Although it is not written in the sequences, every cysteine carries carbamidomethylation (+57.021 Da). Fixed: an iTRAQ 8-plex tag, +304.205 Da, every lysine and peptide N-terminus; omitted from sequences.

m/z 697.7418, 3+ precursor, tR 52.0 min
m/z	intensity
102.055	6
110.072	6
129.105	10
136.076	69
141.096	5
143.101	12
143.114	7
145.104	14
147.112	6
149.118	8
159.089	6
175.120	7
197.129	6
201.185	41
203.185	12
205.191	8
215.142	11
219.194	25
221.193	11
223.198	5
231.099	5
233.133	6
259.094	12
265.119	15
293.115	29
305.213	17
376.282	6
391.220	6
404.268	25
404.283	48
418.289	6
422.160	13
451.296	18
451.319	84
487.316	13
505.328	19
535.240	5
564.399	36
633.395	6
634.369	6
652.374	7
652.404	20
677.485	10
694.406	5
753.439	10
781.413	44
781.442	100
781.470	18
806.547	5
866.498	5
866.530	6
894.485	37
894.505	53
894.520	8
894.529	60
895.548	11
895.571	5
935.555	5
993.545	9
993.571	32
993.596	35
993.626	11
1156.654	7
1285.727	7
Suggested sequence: VTFELVYEELLK - almost certain, 99%
Modified residues: only the fixed ones
Precursor mass error: -4.3 ppm
Explained intensity: 43%
Bonds covered: 10 of 11
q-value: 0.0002
Residues the ladder does not order: none
Assignments: 102.055 [imm. E], 136.076 [imm. Y], 305.213 [intact tag], 376.282 [a1], 404.283 [b1], 451.319 [y1], 487.316 [b2-H2O], 505.328 [b2], 535.240 [int. YEEL], 564.399 [y2], 652.404 [b3], 677.485 [y3], 753.439 [a4], 781.442 [b4], 866.530 [a5], 894.520 [b5], 935.555 [y5], 993.596 [b6], 1156.654 [b7]

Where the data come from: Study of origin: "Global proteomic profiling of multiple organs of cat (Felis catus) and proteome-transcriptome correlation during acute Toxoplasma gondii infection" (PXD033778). The analysed material came from Felis catus. Experimental condition: time: 7 days post-infection. enzyme=trypsin. Acquisition was done on TripleTOF 5600.